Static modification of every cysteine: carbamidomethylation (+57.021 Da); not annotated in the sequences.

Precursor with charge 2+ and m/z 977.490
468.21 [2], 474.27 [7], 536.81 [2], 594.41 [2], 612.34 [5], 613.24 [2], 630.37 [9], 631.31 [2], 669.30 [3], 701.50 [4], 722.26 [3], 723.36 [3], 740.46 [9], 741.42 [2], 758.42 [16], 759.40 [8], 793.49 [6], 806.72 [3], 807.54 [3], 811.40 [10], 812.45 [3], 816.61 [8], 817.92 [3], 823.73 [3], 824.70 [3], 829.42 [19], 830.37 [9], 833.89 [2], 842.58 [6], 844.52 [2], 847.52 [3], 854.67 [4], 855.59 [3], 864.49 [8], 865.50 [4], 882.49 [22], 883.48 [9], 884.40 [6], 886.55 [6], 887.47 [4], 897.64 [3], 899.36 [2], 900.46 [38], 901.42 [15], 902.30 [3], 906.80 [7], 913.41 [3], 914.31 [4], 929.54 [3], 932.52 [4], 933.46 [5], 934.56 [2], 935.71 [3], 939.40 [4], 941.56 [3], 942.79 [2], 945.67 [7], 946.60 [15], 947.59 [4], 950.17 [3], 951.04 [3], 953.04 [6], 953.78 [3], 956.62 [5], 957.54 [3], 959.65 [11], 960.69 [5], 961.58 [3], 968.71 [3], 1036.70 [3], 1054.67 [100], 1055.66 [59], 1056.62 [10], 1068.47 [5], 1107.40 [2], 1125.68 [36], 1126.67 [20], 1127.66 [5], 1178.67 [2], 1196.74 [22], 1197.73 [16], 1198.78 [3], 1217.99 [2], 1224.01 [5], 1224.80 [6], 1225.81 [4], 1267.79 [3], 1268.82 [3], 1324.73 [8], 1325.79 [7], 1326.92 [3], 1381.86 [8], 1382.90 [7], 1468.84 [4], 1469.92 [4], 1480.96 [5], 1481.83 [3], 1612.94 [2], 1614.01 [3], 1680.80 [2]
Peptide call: AAGAAGSSGGAAAPAGAGAGVGAAGAK
Certainty: 99%
Intensity explained: 63%
Backbone bonds with an ion: 10 of 26
Protein: THO complex subunit 2 (CHLRE_12g507700v5, A0A2K3D2S9)
Taxon: Chlamydomonas reinhardtii
Neutral mass: 1952.965 Da
Order taken from the database: A1-A5, G6-S7, P14-A15, G16-G18, A19-V21, G22-K27
Assignments: 468.21 b7-H2O, 474.27 y6, 630.37 b9 or y8, 669.30 b10-H2O, 701.50 y9, 740.46 y10-H2O or b11-H2O, 758.42 b11 or y10, 811.40 b12-H2O, 812.45 b12-H2O iso1, 829.42 b12, 830.37 b12 iso1, 882.49 b13-H2O, 883.48 b13-H2O iso1, 886.55 y12, 887.47 y12 iso1, 900.46 b13, 901.42 b13 iso1, 1054.67 y14, 1055.66 y14 iso1, 1125.68 y15, 1126.67 y15 iso1, 1196.74 y16, 1197.73 y16 iso1, 1267.79 y17, 1268.82 y17 iso1, 1324.73 y18 or b19, 1381.86 y19, 1382.90 y19 iso1, 1468.84 y20, 1469.92 y20 iso1, 1612.94 y22

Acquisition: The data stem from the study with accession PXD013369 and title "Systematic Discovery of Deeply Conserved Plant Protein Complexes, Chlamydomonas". The sample was obtained from Chlamydomonas reinhardtii. Sample details: run type: fraction series; strain: UTEX 2337 (cell wall-less); material: whole cells; extract: nuclear extract (CelLytic PN kit); method: size exclusion fractionation (BioSep-SEC-s4000), Orbitrap Fusion; fraction: 27. The sample was digested using trypsin. MS2 resolution: low (0.5 m/z tolerance).